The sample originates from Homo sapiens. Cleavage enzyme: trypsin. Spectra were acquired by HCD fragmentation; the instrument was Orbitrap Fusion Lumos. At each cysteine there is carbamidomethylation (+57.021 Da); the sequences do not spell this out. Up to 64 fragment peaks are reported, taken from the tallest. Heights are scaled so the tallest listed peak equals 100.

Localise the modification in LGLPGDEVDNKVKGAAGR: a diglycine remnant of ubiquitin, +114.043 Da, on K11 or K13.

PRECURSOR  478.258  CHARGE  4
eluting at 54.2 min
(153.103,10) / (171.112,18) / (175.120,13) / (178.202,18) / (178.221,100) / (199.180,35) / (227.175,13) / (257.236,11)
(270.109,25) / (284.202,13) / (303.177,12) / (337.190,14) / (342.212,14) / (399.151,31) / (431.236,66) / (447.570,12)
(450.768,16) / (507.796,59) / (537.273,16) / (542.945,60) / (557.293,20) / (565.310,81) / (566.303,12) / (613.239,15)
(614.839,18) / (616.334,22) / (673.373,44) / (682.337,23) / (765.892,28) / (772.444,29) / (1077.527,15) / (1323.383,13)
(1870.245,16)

With the modification at K13, the peptide reads LGLPGDEVDNKVK[GG]GAAGR. It is K13, and not K11, that fits y6^2 at 337.190, y6 at 673.373 and y7 at 772.444.

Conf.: 99%
What each peak is: 153.103 b2-H2O, 171.112 b2, 175.120 y1, 270.109 int PGD, 284.202 b3, 303.177 y3, 337.190 y6^2, 342.212 int VK[GG], 399.151 int PGDE, 431.236 y5, 450.768 y8^2, 507.796 y9^2, 542.945 y15^3, 565.310 y10^2, 614.839 y11^2, 673.373 y6, 682.337 b7, 772.444 y7